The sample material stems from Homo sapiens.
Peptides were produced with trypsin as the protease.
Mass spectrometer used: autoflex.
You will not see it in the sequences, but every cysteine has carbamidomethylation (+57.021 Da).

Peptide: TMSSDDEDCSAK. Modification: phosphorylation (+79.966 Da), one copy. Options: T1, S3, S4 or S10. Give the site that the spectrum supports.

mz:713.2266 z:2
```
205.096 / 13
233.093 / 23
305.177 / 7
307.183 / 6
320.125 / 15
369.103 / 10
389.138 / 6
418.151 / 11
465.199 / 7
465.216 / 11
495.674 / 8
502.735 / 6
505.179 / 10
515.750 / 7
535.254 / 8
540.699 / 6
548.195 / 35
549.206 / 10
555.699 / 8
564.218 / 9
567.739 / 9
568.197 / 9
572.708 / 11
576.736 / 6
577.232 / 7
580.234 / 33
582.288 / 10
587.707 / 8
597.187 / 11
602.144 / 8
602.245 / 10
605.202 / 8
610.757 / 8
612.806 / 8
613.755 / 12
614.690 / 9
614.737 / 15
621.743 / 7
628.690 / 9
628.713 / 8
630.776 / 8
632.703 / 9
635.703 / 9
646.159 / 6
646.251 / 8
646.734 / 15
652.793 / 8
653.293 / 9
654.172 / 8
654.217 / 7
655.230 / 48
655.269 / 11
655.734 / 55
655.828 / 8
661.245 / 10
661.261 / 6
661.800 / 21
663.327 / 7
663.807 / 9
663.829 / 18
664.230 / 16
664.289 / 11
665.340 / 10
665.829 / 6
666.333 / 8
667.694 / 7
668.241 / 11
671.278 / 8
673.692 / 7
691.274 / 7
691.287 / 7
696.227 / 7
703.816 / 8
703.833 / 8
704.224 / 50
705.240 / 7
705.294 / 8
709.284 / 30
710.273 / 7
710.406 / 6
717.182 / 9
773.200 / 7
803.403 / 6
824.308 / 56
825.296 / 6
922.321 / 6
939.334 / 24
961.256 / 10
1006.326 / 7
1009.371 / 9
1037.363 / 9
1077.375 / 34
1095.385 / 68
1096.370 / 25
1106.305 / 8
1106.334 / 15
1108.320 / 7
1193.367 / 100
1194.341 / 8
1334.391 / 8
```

Assigned site S4: TMSS(ph)DDEDCSAK. S4 accounts for b3 at 320.125 and y9 at 1106.334, which S3 cannot do. S4 accounts for b2 at 233.093, y9 at 1106.334 and y10 at 1193.367, which T1 cannot do. The ion evidence from y5 at 580.234, y6 at 709.284 and y7 at 824.308 matches a modified S4 and not a modification on S10.

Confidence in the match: very high
Peak identities:
1193.367  y10
1095.385  y10-98
824.308  y7
704.224  prec-18(2+)
548.195  y10-98(2+)
580.234  y5
709.284  y6
939.334  y8
233.093  b2
664.230  prec-98(2+)
1106.334  y9
320.125  b3
465.216  y4
597.187  y10(2+)
961.256  b8
717.182  b6
602.144  b5
305.177  y3
691.274  y6-18
922.321  y8-17